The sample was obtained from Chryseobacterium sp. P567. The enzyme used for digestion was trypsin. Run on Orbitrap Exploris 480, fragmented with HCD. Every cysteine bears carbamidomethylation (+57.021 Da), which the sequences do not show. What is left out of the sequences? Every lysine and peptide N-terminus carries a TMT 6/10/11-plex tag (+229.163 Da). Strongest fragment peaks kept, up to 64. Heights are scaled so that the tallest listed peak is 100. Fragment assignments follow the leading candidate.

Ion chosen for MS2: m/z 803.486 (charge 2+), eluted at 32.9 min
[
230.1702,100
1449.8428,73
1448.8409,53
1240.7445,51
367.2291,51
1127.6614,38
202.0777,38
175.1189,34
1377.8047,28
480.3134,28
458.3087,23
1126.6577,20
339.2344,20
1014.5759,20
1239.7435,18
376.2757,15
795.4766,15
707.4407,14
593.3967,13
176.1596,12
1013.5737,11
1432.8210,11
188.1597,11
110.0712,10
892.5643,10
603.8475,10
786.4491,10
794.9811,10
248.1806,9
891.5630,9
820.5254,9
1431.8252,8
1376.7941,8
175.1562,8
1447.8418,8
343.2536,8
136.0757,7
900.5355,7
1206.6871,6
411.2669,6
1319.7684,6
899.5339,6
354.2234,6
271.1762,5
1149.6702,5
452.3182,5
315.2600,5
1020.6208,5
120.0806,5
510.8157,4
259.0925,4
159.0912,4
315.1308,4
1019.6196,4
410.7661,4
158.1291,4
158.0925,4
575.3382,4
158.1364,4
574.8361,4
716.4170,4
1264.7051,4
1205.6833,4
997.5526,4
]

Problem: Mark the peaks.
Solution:
175.1189	y1
458.3087	y4
786.4491	y7
899.5339	y8
1013.5737	y9
1126.6577	y10
1239.7435	y11
367.2291	b1
480.3134	b2
593.3967	b3
707.4407	b4
820.5254	b5
891.5630	b6
1019.6196	b7
574.8361	b8^2+
1205.6833	b9
158.0925	y1-NH3
271.1762	y2-NH3
339.2344	a1
452.3182	a2
315.1308	QEG internal
110.0712	immonium H
230.1702	cleaved tag
575.3382	b8^2+ isotope
1020.6208	b7 isotope

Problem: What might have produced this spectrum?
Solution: HLLNLAQEGLIR
Est. probability: 99%

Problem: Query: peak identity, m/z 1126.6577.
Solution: m/z 1126.6577 is assigned as y10, that is, the last 10 residues (LNLAQEGLIR), charge 1+.

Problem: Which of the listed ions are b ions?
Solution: b1, b2, b3, b4, b5, b6, b7, b8 and b9.